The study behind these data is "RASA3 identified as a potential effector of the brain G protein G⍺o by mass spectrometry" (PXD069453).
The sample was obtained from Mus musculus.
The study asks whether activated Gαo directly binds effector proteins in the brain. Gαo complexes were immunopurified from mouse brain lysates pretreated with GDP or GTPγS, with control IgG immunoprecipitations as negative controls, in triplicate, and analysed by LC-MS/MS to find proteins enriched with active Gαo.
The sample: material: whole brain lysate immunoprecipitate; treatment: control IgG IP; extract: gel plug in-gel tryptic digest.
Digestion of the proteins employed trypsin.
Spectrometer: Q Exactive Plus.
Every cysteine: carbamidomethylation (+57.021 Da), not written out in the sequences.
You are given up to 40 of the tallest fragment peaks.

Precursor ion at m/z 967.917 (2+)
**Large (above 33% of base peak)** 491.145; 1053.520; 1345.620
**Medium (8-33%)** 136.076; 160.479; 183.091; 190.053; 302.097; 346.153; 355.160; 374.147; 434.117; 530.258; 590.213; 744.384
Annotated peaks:
136.076,immonium Y
190.053,b1
302.097,internal EDG
434.117,b3
491.145,b4
530.258,y4
590.213,b5
744.384,y6
1053.520,y9
1345.620,y11
Candidates, best first:
* [+42.0106]-M[+15.9949]EDGVYEPPDLTPEER (0.90)
Matched intensity: 85% | Bond coverage: 7 of 15 | Source protein: Cytohesin-2 (Cyth2, P63034) | Location: 1-16 | Neutral mass: 1933.819 Da | Stretches of unproven order: E2-D3, Y6-E7, P8-D10, L11-T12, P13-R16